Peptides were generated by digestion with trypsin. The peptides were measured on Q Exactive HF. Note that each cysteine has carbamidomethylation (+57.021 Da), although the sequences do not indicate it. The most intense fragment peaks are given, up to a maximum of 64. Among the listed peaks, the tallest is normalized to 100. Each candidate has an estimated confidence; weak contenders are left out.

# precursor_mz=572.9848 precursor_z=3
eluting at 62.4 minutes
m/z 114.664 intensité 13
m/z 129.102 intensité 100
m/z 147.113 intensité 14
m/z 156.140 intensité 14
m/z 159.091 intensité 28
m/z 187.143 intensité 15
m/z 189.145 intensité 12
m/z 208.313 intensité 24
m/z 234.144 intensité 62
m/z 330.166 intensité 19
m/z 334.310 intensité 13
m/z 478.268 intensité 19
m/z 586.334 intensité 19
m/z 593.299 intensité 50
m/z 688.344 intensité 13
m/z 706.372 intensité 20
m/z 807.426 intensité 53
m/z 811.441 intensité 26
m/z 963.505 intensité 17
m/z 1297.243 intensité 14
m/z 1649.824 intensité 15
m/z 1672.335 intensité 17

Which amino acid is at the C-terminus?
Lysine (K).

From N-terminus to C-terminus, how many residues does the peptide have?
The peptide has 16 residues.

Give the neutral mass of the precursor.
First m/z − 1.00728, then × 3: 1715.933 Da.

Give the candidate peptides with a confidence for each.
{"TKLGWPAGVTLDMISK": 0.99}

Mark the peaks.
y_1-H2O 129.102
y_2 234.144
y_7 807.426
y_5 593.299
imm. W 159.091
b_8 811.441
y_6 706.372
b_5 586.334
y_4 478.268
int(TLD) 330.166
y_9 963.505
y_1 147.113

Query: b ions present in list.
b5 and b8.

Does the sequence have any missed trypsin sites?
No cut occurred after K2, so the count is 1.

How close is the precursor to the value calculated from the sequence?
Taking 572.9833 as the calculated m/z, the error equals +2.6 ppm.

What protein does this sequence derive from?
Low-density lipoprotein receptor-related protein 2 (LRP2, P98164), residues 554 to 569.